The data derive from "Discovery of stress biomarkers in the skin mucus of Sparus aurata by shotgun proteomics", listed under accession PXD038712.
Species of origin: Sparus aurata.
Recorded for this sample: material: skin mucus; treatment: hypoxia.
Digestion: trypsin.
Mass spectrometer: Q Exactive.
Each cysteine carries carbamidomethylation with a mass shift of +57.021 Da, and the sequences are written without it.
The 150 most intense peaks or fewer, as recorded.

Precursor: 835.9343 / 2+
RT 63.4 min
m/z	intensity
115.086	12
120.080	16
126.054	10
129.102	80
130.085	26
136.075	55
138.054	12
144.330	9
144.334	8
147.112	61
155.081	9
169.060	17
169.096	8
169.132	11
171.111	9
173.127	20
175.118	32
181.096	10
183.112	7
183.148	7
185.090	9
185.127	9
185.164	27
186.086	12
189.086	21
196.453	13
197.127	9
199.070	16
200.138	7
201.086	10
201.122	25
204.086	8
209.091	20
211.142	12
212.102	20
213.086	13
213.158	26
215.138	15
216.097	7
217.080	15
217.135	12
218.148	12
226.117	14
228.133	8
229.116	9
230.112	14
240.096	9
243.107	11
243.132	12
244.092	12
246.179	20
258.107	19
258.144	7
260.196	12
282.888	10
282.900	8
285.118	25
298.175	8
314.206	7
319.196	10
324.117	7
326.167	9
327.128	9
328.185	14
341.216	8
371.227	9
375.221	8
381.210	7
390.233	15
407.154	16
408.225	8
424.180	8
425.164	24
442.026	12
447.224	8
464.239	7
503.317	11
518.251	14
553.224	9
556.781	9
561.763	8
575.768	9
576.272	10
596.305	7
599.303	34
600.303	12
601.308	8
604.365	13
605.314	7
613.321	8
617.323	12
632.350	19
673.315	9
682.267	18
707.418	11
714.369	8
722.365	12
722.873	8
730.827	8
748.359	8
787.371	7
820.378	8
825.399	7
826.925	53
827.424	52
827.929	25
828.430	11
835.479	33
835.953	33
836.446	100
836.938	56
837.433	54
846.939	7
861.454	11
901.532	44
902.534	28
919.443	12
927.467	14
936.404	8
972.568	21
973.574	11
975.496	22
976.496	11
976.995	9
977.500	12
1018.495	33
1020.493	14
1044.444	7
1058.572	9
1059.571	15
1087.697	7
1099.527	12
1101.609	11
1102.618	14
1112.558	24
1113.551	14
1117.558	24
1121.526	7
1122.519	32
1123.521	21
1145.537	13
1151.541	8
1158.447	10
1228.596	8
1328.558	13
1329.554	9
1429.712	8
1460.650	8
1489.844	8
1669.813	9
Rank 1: QPDTQEAPSITLATAK
Conf.: almost certain, 99%
Modified residues: none | Formula: C71H119N19O27 | Theoretical neutral mass: 1669.8523 Da | Error: +1.1 ppm | Explained intensity: 28% | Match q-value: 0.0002 | From protein: Pinin (pnn, A0A671XCQ9) | Neutral mass: 1669.854 Da
Fragment assignments: [(129.10, "y1-H2O+"), (130.09, "y1-NH3+"), (147.11, "y1+"), (200.14, "y2-H2O+"), (201.12, "y2-NH3+"), (209.09, "b2-NH3+"), (218.15, "y2+"), (226.12, "b2+"), (298.18, "internal PSI"), (319.20, "y3+"), (324.12, "b3-NH3+"), (390.23, "y4+"), (424.18, "b4-H2O+"), (425.16, "b4-NH3+"), (503.32, "y5+"), (553.22, "b5-NH3+"), (604.37, "y6+"), (682.27, "b6-NH3+"), (714.37, "y14-H2O++"), (826.93, "parent-H2O++"), (827.42, "parent-H2O++ isotope"), (827.93, "parent-H2O++ 2nd isotope"), (828.43, "parent-H2O++ 3rd isotope"), (901.53, "y9+"), (902.53, "y9+ isotope"), (936.40, "b9-H2O+"), (972.57, "y10+"), (973.57, "y10+ isotope"), (1101.61, "y11+"), (1102.62, "y11+ isotope")]